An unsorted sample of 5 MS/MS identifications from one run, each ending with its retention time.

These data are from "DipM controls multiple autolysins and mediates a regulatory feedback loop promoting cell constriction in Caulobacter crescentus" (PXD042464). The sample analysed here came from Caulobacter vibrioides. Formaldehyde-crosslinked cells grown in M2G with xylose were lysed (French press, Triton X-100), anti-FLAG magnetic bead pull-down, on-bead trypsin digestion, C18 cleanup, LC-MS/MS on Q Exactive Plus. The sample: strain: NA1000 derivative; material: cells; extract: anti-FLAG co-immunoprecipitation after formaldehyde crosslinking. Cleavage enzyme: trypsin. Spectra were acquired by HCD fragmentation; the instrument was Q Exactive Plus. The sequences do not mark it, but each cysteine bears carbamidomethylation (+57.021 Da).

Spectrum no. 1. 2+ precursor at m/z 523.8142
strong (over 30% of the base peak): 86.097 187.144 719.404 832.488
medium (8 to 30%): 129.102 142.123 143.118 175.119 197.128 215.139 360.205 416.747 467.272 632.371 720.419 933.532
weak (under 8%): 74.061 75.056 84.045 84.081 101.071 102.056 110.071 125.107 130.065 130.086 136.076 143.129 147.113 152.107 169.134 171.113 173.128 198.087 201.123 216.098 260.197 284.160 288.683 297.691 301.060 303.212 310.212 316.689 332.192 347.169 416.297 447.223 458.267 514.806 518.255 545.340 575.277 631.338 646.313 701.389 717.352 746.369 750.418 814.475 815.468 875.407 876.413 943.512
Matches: {"LTLSSELKR": "99%"}
Interpreted peaks: 74.06 (imm(T)) | 84.05 (imm(E-H2O)) | 84.08 (imm(K-NH3)) | 86.10 (imm(L/I)) | 102.06 (imm(E)) | 173.13 (int LS-CO) | 175.12 (y1) | 187.14 (a2) | 197.13 (b2-H2O) | 201.12 (int LS) | 215.14 (b2) | 303.21 (y2) | 310.21 (b3-H2O) | 316.69 (y5²⁺) | 360.21 (y6²⁺) | 416.30 (y3) | 416.75 (y7²⁺) | 458.27 (y8-H2O²⁺) | 467.27 (y8²⁺) | 514.81 (precursor-H2O²⁺) | 545.34 (y4) | 632.37 (y5) | 701.39 (y6-H2O) | 719.40 (y6) | 814.48 (y7-H2O) | 815.47 (y7-NH3) | 832.49 (y7) | 933.53 (y8)
tR = 22.2 min

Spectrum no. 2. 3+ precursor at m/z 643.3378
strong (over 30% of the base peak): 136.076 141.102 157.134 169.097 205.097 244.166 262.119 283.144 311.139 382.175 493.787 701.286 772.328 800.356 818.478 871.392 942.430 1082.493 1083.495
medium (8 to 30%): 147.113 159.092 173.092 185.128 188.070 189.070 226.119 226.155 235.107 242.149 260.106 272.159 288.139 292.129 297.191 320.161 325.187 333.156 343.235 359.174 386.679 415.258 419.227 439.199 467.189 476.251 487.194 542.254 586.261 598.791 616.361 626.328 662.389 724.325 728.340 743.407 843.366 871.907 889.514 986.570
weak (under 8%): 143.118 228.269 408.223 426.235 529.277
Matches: {"FSHDVDVAAPAGVTFAVPK": "99%"}
Interpreted peaks: 147.11 (y1) | 226.12 (int PAG) | 226.16 (y2-H2O) | 235.11 (b2) | 242.15 (int VAA) | 244.17 (y2) | 320.16 (int TFA) | 325.19 (int PAGV) | 343.24 (y3) | 419.23 (int VTFA) | 426.24 (int PAGVT) | 467.19 (int HDVD) | 487.19 (b4) | 493.79 (y10²⁺) | 586.26 (b5) | 662.39 (y6) | 701.29 (b6) | 800.36 (b7) | 818.48 (y8) | 871.39 (b8) | 889.51 (y9) | 942.43 (b9) | 986.57 (y10)
tR = 45.4 min

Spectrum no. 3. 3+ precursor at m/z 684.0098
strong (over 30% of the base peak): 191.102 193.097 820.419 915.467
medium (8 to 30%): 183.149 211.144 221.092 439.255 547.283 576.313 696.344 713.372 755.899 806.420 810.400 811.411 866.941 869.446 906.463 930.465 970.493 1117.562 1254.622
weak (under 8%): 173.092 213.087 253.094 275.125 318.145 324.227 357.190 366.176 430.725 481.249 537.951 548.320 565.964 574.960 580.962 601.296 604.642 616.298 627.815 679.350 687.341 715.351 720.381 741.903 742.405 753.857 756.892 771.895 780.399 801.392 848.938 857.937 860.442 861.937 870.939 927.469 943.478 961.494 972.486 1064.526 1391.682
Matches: {"GYPLLDHHFTPRPGAAETA": "99%"}
Interpreted peaks: 173.09 (y2-H2O) | 183.15 (int PL-CO) | 191.10 (y2) | 193.10 (a2) | 211.14 (int PL) | 221.09 (b2) | 253.09 (int DH) | 275.13 (int HH) | 318.15 (b3) | 324.23 (int PLL) | 366.18 (int LDH) | 439.26 (int PLLD) | 576.31 (int PLLDH) | 616.30 (y7) | 627.82 (y12²⁺) | 687.34 (y13-H2O²⁺) | 696.34 (y13²⁺) | 713.37 (int PLLDHH) | 753.86 (y14²⁺) | 801.39 (y15-H2O²⁺) | 810.40 (y15²⁺) | 857.94 (y16-H2O²⁺) | 866.94 (y16²⁺) | 869.45 (y9) | 906.46 (y17-H2O²⁺) | 915.47 (y17²⁺) | 930.47 (b17²⁺) | 970.49 (y10) | 1117.56 (y11) | 1254.62 (y12) | 1391.68 (y13)
tR = 33.2 min

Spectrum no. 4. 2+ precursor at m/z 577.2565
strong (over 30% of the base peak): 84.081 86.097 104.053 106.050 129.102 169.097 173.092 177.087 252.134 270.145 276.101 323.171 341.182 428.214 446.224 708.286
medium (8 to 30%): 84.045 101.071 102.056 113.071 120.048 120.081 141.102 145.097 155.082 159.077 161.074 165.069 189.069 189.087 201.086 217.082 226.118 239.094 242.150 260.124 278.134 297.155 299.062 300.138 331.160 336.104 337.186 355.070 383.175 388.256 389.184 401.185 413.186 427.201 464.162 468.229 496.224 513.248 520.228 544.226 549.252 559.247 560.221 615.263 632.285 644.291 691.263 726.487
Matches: {"GMM(ox)QLMPATAS": "90%", "GM(ox)MQLMPATAS": "5%"}
Same sequence; the site is what is uncertain.
Interpreted peaks (top candidate): 84.05 (imm(Q-NH3)) | 86.10 (imm(L/I)) | 101.07 (imm(Q)) | 104.05 (imm(M)) | 106.05 (y1) | 159.08 (y2-H2O) | 161.07 (a2) | 177.09 (y2) | 189.07 (b2) | 252.13 (int PAT-H2O) | 260.12 (y3-H2O) | 270.15 (int PAT) | 278.13 (y3) | 300.14 (int MPA) | 331.16 (y4-H2O) | 336.10 (b3) | 341.18 (int PATA) | 389.18 (int M(ox)QL) | 401.19 (int MPAT) | 428.21 (y5-H2O) | 446.22 (y5) | 464.16 (b4) | 513.25 (b5-CH4SO) | 520.23 (int MM(ox)QL) | 560.22 (b5-NH3) | 644.29 (b6-CH4SO) | 691.26 (b6-NH3) | 708.29 (b6)
tR = 36.3 min

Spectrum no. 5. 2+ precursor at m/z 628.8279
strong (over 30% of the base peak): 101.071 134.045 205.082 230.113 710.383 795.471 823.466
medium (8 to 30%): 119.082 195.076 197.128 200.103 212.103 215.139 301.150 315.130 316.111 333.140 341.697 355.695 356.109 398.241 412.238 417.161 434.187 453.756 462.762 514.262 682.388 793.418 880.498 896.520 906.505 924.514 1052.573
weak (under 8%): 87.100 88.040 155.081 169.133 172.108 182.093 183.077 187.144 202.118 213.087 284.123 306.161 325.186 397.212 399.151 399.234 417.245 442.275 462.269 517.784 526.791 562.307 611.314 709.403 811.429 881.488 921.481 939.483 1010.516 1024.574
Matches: {"LERDPVITQAD": "99%"}
Interpreted peaks: 88.04 (imm(D)) | 101.07 (imm(Q)) | 134.05 (y1) | 169.13 (int PV-CO) | 172.11 (int QA-CO) | 197.13 (int PV) | 200.10 (int QA) | 202.12 (int TQ-CO) | 205.08 (y2) | 212.10 (int TQ-H2O) | 213.09 (int DP) | 215.14 (a2) | 230.11 (int TQ) | 301.15 (int TQA) | 306.16 (b5²⁺) | 315.13 (y3-H2O) | 316.11 (y3-NH3) | 333.14 (y3) | 355.70 (b6²⁺) | 399.23 (b3) | 412.24 (b7²⁺) | 417.16 (y4-NH3) | 434.19 (y4) | 453.76 (b8-H2O²⁺) | 462.76 (b8²⁺) | 514.26 (b4) | 517.78 (b9-H2O²⁺) | 526.79 (b9²⁺) | 562.31 (b10²⁺) | 611.31 (b5) | 682.39 (a6) | 710.38 (b6) | 795.47 (a7) | 823.47 (b7) | 896.52 (a8) | 906.51 (b8-H2O) | 924.51 (b8) | 1024.57 (a9) | 1052.57 (b9)
tR = 21.7 min